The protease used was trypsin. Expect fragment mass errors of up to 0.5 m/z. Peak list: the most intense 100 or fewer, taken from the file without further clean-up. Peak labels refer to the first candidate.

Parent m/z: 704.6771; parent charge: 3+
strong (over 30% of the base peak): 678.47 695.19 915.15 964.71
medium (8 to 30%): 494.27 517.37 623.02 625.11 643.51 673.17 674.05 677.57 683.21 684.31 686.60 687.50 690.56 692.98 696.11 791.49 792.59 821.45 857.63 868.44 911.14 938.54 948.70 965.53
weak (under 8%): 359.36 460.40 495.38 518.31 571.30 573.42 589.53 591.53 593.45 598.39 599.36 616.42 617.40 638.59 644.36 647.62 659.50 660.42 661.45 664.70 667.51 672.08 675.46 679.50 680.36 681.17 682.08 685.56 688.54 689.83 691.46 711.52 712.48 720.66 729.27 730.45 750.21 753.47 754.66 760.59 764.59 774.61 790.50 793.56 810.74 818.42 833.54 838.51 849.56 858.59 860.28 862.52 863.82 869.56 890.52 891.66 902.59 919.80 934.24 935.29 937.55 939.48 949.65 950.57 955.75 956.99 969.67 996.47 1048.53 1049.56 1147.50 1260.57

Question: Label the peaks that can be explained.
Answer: 494.27 y(4); 593.45 y(5) +V; 868.44 y(7) +DC(+57.02); 996.47 y(8) +Q; 857.63 y(14)^2; 915.15 y(15)^2 +D; 964.71 y(16)^2 +V; 643.51 y(16)^3; 684.31 b(6); 623.02 b(11)^2; 495.38 y(4) isotope; 869.56 y(7) isotope

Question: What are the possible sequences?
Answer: AIVDERPTSFQDC(+57.02)VTFAR, 0.99

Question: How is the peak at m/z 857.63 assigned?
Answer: m/z 857.63: y(14)^2, the last 14 residues (ERPTSFQDCVTFAR), charge 2+.

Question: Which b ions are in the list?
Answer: b6 and b11.

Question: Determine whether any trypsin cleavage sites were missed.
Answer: No missed sites.